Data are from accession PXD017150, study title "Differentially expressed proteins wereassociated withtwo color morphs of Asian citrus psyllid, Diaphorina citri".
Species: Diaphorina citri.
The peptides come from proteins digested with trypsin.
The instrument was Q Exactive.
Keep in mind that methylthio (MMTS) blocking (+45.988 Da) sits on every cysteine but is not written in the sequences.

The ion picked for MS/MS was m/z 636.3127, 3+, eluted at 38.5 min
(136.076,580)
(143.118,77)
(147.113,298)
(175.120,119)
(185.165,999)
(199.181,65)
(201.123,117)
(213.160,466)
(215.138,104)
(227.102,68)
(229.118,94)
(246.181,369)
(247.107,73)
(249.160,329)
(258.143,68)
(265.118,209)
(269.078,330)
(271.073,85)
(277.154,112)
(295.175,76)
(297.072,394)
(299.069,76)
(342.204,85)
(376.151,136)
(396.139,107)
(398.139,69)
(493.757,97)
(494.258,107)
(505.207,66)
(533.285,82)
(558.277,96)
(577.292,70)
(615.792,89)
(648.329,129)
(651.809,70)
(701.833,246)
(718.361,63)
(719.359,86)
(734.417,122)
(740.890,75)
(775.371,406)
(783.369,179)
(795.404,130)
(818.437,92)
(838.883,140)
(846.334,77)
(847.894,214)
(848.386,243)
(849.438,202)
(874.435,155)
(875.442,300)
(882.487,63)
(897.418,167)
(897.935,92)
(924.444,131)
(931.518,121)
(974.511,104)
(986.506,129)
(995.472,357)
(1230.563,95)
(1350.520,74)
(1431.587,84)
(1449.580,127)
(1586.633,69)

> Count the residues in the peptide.
It has 17 residues.

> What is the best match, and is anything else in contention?
IVEYTADEHN[Deamidated]GFNAVVK 0.99

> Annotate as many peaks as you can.
136.076 imm. Y, 147.113 y1, 185.165 a2, 201.123 VE-CO internal, 213.160 b2, 229.118 VE internal, 246.181 y2, 247.107 YT-H2O internal, 265.118 YT internal, 342.204 b3, 493.757 y9^2+, 494.258 y9^2+ isotope, 558.277 y10^2+, 615.792 y11^2+, 701.833 y13^2+, 734.417 y7, 783.369 y14^2+, 838.883 y15-H2O^2+, 847.894 y15^2+, 849.438 y8, 897.418 y16^2+, 986.506 y9, 1230.563 y11

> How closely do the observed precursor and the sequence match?
Referenced to the computed m/z of 636.3109, the error is +2.8 ppm.

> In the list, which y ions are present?
y1, y2, y7, y8, y9, y10, y11, y13, y14, y15 and y16.

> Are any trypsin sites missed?
Zero missed sites.

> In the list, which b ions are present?
b2 and b3.